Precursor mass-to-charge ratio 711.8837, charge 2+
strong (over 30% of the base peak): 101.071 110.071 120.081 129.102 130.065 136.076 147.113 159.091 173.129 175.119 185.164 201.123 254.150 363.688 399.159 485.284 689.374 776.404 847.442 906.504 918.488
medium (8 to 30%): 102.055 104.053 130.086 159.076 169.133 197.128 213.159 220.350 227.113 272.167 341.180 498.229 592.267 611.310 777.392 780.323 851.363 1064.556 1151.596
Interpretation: ASLSSAPVVLVGDHA
Reliability: very strong, 99%
Modified residues: none; Elemental formula: C62H103N17O21; Calculated monoisotopic mass: 1421.7514 Da; Mass error: +1.0 ppm; Bond coverage: 8 of 14; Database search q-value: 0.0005; Species: Homo sapiens; Neutral mass: 1421.753 Da; Residues the ladder does not order: A1-S2, S5-A6, P7-V9, G12-D13, H14-A15
What each peak is:
imm H 110.071
b2 159.076
y2 227.113
b3-H2O 254.150
b4-H2O 341.180
y4 399.159
y5 498.229
y6 611.310
y9 906.504
y11 1064.556
y12 1151.596

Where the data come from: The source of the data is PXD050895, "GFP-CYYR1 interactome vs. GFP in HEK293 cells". The specimen is from Homo sapiens. GFP-Trap pull-down from transfected HEK293 lysates, on-bead trypsin/LysC digestion, C18 StageTip desalting; nanoLC (50 cm C18, 91 min gradient) on Q Exactive HF-X, data-dependent top-20 HCD, label-free quantification. Sample details: strain: HEK293; material: cell lysate; extract: GFP-Trap affinity pull-down. Cleaved with trypsin. These are HCD spectra acquired on Q Exactive HF-X.